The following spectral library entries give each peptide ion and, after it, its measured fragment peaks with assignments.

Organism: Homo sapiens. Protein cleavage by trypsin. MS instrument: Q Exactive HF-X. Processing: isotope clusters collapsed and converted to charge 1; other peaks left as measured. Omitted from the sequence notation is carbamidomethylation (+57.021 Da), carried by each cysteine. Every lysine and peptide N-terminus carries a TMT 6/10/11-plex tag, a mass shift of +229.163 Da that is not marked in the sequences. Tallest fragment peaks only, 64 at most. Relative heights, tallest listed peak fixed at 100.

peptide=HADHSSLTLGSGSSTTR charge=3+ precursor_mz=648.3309
110.071(15)[imm. H] 112.087(2)[imm. R-17] 138.055(7) 144.066(2) 158.092(3)[y1-17]
168.066(3) 173.149(2) 175.119(12)[y1] 186.076(2) 187.144(2)
188.160(2) 204.086(6) 225.098(2)[internal HS] 230.170(12)[intact tag] 248.180(2)
259.140(2)[y2-17] 270.144(1) 272.135(2) 304.017(2) 336.675(2)[b4-18^2+]
366.192(3) 367.229(3)[b1] 371.686(2) 376.275(5) 409.708(2)
410.210(2) 438.266(2)[b2] 443.773(2) 447.231(26) 455.293(2)
475.256(2) 475.758(2) 480.249(3)[b7-18^2+] 480.748(3)[b7-18^2+ M+1] 489.756(2)
553.293(26)[b3] 608.300(5)[y6] 616.849(2) 640.329(2) 644.347(2)
662.357(20)[a4] 690.352(29)[b4] 695.330(5)[y7] 734.342(2)[y8-18] 749.390(6)[a5]
752.352(33)[y8] 759.373(21)[b5-18] 777.383(18)[b5] 828.395(18) 836.419(3)[a6]
846.405(35)[b6-18] 864.416(15)[b6] 865.437(14)[y9] 941.481(2) 966.485(7)[y10]
967.486(8)[y10 M+1] 1042.525(5) 1060.537(20)[b8-18] 1066.513(3) 1079.564(3)[y11]
1140.553(31) 1166.598(4)[y12] 1295.672(100) 2388.213(10)
P(correct): 0.99

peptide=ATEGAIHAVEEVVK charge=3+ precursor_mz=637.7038
101.071(7) 102.055(6)[imm. E] 110.071(84)[imm. H] 120.081(28) 133.043(5)
136.076(27) 158.136(5) 159.092(33) 159.133(5) 173.150(7)
175.119(25) 176.160(8) 188.160(6) 195.076(14) 212.103(7)
216.098(6) 230.170(100)[intact tag] 235.119(13) 248.181(25) 263.114(86)
301.207(6)[b1] 334.187(9) 343.254(7) 362.182(25) 369.225(11)
376.276(69)[y1] 406.187(9) 457.297(5) 473.329(38) 475.267(5)
475.345(9)[y2] 535.229(10) 539.339(17) 549.323(6) 556.297(5)
587.372(6) 588.321(7)[b4] 595.320(10) 602.371(6) 603.407(13)
618.346(5) 631.361(5)[a5] 653.382(9) 659.357(21)[b5] 684.424(17)
705.336(11) 734.441(9) 772.441(29)[b6] 776.416(8) 797.509(16)
800.450(12) 806.382(6) 832.496(5)[y5] 909.500(20)[b7] 910.592(7)
913.532(13) 980.539(9)[b8] 1055.499(8) 1092.611(9) 1116.679(5)
1188.681(7) 1274.700(14) 1322.783(7) 2391.456(8)
P(correct): 0.99

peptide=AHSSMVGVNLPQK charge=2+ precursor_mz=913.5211
110.071(5)[imm. H] 157.133(3) 173.150(4) 175.156(3) 188.159(2)
214.094(2) 225.098(3)[internal HS] 226.119(2)[internal PQ] 230.170(52)[intact tag] 273.212(9)[a1]
301.207(22)[b1] 361.211(3) 376.275(25)[y1] 410.271(8)[a2] 438.266(20)[b2]
443.258(2) 445.264(4) 489.268(4) 497.303(3)[a3] 499.768(2)[b8^2+]
504.334(4)[y2] 525.298(12)[b3] 539.339(2) 542.239(2) 594.320(3)[b4-18]
600.383(2) 601.387(89)[y3] 612.330(15)[b4] 703.364(13) 714.471(12)[y4]
715.376(8)[a5] 725.360(4)[b5-18] 743.371(21)[b5] 763.422(4)[y12^2+] 814.445(4)[a6]
828.515(14)[y5] 842.440(17)[b6] 899.461(22)[b7] 904.516(5)[precursor-18^2+] 925.457(3)
927.583(3)[y6] 966.587(3) 967.587(4) 970.534(4)[a8] 984.605(17)[y7]
998.530(11)[b8] 1069.531(3) 1083.672(7)[y8] 1084.575(2)[a9] 1112.572(29)[b9]
1122.712(27) 1197.662(5)[a10] 1214.713(3)[y9] 1225.655(16)[b10] 1301.743(5)[y10]
1388.777(7)[y11] 1450.766(2)[b12] 1525.830(3)[y12] 1596.883(3) 1651.890(5)
1667.933(2) 1668.917(30) 1809.014(7) 1826.040(100)[precursor]
P(correct): 0.99

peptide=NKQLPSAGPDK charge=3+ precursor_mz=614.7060
101.071(5)[imm. Q] 110.071(11) 112.087(4) 120.081(4) 158.092(11)
175.119(51) 186.112(6) 210.025(4) 214.107(10) 215.066(5)
230.170(44)[intact tag] 248.180(5) 257.161(8) 272.088(10) 274.187(10)
341.109(12) 342.166(19) 356.193(6) 359.120(8) 367.209(5)
368.193(6) 376.275(34)[y1] 473.328(11) 474.289(6) 491.302(4)[y2]
502.283(29) 502.321(4) 515.330(20) 530.351(13) 587.372(15)
588.356(15)[y3] 645.378(16)[y4] 670.393(5) 701.470(10)[b2] 716.414(10)[y5]
722.373(5) 740.405(18) 757.431(15) 781.456(5) 792.482(4)
801.534(26)[a3] 803.447(8)[y6] 829.529(59)[b3] 852.494(5) 900.499(31)[y7]
914.619(42)[a4] 928.426(4) 942.613(40)[b4] 1008.567(11) 1070.500(24)
1126.700(13)[b6] 1128.612(18) 1164.693(100) 1169.741(6)[a7] 1185.780(11)
1197.736(5)[b7] 1210.617(5) 1211.759(7) 1228.629(66) 1254.755(5)[b8]
1466.835(6)[b10] 1685.982(45) 1825.090(4) 1842.107(44)[precursor]
P(correct): 0.99

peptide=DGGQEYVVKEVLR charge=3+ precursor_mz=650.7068
101.071(2)[imm. Q] 102.055(3)[imm. E] 110.071(11) 112.087(2)[imm. R-17] 120.081(3)
136.076(12)[imm. Y] 157.108(1)[y1-18] 158.092(3)[y1-17] 173.150(1) 175.119(19)[y1]
176.160(2) 188.160(2) 213.383(3) 230.170(19)[intact tag] 248.181(2)
271.175(2)[y2-17] 273.212(2) 288.203(2)[y2] 345.197(5)[b1] 376.276(5)
386.260(1) 387.271(5)[y3] 457.333(1) 459.241(3)[b3] 476.267(1)
487.306(1) 516.314(2)[y4] 559.305(2)[a4] 586.377(3)[internal VKE] 587.299(5)[b4]
685.445(2)[internal VVKE] 688.347(2)[a5] 696.323(3) 716.342(15)[b5] 809.452(6)
856.548(1)[y5-17] 873.573(3)[y5] 879.406(8)[b6] 955.613(1)[y6-17] 972.642(4)[y6]
978.474(4)[b7] 1071.710(4)[y7] 1077.543(2)[b8] 1234.772(6)[y8] 1363.816(2)[y9]
1434.802(5)[b9] 1447.785(2) 1535.850(3)[a10] 1549.903(1) 1563.844(13)[b10]
1581.889(2) 1605.918(9)[y12] 1617.833(2) 1634.850(7) 1634.918(2)[a11]
1641.871(2) 1662.911(5)[b11] 1720.943(5) 1774.958(8) 1778.967(2)
1792.981(45) 1796.991(10) 1933.093(3) 1950.107(100)[precursor]
P(correct): 0.99

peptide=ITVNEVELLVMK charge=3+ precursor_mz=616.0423
101.071(3) 102.055(15)[imm. E] 104.053(4)[imm. M] 110.071(16) 120.081(13)
132.081(2) 136.076(4) 159.092(12) 175.119(10) 185.165(4)
197.129(2) 199.180(3)[internal LL-28] 201.123(3)[internal TV] 214.035(2) 214.044(8)
215.139(4)[internal EL-28] 227.176(3)[internal LL] 229.118(6)[internal EV] 230.170(27)[intact tag] 243.134(3)[internal EL]
244.092(4)[internal NE] 248.181(10) 305.160(2) 322.187(5) 343.254(7)[b1]
348.213(2) 376.276(45)[y1] 400.276(2) 411.754(2) 425.262(2)
443.266(5) 444.302(8)[b2] 502.944(3) 505.317(2) 507.316(69)[y2]
508.950(2) 522.267(3) 543.333(4) 543.370(16)[b3] 557.973(2)
600.356(5) 606.385(51)[y3] 634.865(5) 635.351(5) 643.399(3)
657.414(26)[b4] 671.393(16) 719.468(16)[y4] 758.461(7)[a5] 769.429(6)[b5-17]
770.462(3) 786.456(100)[b5] 821.429(4) 827.485(3) 832.553(5)[y5]
840.505(3) 885.525(19)[b6] 961.594(3)[y6] 1014.568(57)[b7] 1038.615(16)
1077.547(3) 1127.651(7)[b8] 1137.684(4) 1625.878(2)
P(correct): 0.99